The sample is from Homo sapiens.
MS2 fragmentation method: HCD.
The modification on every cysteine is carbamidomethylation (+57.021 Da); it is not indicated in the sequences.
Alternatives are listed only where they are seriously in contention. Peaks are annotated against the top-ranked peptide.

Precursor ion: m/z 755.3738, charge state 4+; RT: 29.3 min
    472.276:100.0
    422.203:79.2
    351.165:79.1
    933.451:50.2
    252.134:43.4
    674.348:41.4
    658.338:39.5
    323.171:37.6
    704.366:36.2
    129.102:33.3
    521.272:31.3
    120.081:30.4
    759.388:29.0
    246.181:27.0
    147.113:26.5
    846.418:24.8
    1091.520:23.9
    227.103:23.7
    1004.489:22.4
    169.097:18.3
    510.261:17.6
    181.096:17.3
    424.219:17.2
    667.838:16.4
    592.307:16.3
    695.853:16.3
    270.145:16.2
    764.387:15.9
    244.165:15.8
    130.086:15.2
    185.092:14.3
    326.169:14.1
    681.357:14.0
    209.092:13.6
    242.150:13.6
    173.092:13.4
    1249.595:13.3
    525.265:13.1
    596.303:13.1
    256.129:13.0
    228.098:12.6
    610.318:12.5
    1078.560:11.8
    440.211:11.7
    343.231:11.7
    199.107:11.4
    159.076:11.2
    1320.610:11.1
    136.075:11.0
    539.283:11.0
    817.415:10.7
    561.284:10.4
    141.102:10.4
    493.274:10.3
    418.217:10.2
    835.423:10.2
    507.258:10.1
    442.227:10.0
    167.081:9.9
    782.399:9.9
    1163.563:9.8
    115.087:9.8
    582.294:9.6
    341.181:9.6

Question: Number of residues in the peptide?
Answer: 33 residues long.

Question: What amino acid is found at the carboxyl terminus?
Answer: K (lysine).

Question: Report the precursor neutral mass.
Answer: It comes to 3017.466 Da, via (m/z − 1.00728) × 4.

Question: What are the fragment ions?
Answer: 129.10 y1-H2O | 130.09 y1-NH3 | 141.10 internal PA-CO | 147.11 y1 | 159.08 internal AS | 169.10 internal PA | 173.09 internal AT | 199.11 a2 | 209.09 b2-H2O | 227.10 b2 | 242.15 internal AAV | 246.18 y2 | 270.15 a3 | 326.17 internal PEV | 341.18 internal PATA | 351.17 b4-H2O | 422.20 b5-H2O | 440.21 b5 | 442.23 internal PATAT | 472.28 y4 | 521.27 b6-H2O | 539.28 b6 | 592.31 b7-H2O | 610.32 b7 | 658.34 y6 | 681.36 b8 | 759.39 y7 | 764.39 b9-H2O | 782.40 b9 | 835.42 b10-H2O | 846.42 y8 | 933.45 y9 | 1004.49 y10 | 1091.52 y11 | 1249.60 y13

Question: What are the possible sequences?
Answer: EPAAAVAATATTTPATATTASASASSTGEPEVK, 99%

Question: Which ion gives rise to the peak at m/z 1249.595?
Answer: You are looking at y13 at m/z 1249.595, which corresponds to the last 13 residues (SASASSTGEPEVK), charge 1+.

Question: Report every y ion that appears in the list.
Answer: y1, y2, y4, y6, y7, y8, y9, y10, y11 and y13.

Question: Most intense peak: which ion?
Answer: It is y4 at m/z 472.276: the last 4 residues (PEVK), charge 1+.

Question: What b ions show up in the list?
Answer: b2, b5, b6, b7, b8 and b9.